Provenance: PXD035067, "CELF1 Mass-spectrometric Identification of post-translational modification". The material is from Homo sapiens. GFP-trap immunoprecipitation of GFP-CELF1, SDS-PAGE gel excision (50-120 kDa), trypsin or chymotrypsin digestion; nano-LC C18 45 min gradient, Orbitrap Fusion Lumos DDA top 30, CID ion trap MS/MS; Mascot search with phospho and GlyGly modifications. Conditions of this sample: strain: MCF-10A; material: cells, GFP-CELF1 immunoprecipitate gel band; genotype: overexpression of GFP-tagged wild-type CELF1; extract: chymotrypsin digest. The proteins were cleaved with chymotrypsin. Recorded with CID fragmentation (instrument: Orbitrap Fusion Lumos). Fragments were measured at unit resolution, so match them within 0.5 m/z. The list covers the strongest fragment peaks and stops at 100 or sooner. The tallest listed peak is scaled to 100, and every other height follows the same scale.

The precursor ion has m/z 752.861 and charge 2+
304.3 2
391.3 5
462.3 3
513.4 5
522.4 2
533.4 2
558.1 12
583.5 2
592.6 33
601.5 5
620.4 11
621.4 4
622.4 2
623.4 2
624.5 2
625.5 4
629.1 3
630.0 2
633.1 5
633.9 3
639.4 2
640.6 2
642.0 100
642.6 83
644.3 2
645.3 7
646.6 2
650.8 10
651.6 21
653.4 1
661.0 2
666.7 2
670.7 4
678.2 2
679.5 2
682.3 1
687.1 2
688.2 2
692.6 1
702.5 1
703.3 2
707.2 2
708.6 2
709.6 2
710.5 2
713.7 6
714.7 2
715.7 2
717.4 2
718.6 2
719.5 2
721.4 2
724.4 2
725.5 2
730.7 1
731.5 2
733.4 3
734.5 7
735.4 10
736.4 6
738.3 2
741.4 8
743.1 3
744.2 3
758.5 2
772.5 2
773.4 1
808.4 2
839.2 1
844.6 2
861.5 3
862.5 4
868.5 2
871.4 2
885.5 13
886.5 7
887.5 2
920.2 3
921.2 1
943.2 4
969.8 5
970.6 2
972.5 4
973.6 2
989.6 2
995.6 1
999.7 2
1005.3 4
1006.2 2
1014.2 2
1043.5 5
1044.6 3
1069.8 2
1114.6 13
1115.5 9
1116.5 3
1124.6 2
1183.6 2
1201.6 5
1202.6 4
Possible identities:
1) QQQMQQISAASVW (prob. 0.90)
Theoretical neutral mass: 1503.7140 Da; Share of listed intensity explained: 18%; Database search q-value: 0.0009; Taxon: Homo sapiens; Stretches of unproven order: Q1-Q5, V12-W13
Assignments: 1114.6 is b10 | 885.5 is b7 | 620.4 is y6 | 1115.5 is b10 13C | 886.5 is b7 13C | 1043.5 is b9 | 391.3 is y3 | 1201.6 is b11 | 621.4 is y6 13C | 1202.6 is b11 13C | 1044.6 is b9 13C | 733.4 is y7 | 462.3 is y4 | 861.5 is y8 | 644.3 is b5 | 772.5 is b6 | 1183.6 is b11-H2O | 304.3 is y2 | 533.4 is y5 | 773.4 is b6 13C